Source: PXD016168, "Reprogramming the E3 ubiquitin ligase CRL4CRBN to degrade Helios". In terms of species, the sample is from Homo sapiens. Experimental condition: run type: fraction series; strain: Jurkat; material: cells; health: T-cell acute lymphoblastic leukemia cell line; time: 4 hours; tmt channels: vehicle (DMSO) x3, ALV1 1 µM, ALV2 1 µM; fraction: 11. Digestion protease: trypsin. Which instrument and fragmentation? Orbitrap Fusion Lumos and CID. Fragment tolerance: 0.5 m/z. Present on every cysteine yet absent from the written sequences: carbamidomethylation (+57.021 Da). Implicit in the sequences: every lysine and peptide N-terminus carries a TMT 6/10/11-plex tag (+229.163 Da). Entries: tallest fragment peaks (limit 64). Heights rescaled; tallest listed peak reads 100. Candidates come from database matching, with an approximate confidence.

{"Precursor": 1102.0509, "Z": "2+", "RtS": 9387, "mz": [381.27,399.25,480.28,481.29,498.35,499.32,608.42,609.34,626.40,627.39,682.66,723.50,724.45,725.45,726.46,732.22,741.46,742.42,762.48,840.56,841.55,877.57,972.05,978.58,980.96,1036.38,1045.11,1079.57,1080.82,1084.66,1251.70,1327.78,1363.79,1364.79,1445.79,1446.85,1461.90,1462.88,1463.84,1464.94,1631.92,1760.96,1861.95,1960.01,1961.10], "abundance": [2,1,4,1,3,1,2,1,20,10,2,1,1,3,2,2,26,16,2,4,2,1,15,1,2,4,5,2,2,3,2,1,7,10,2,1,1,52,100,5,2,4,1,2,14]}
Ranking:
1. CMQLDTTGNLVPAETVQP (90%)
Mods: only the fixed ones | Calculated mass: 2202.0863 Da | Intensity explained: 40% | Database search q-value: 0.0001 | Protein: GATOR2 complex protein MIOS (MIOS, Q9NXC5) | Protein positions: 858-875 | Protein's organism: Homo sapiens | Observed mass: 2202.087 Da
Peak labels:
626.40  y6-18
627.39  y6-18 iso1
741.46  y7
742.42  y7 iso1
840.56  y8
841.55  y8 iso1
978.58  b6
1363.79  b10
1462.88  b11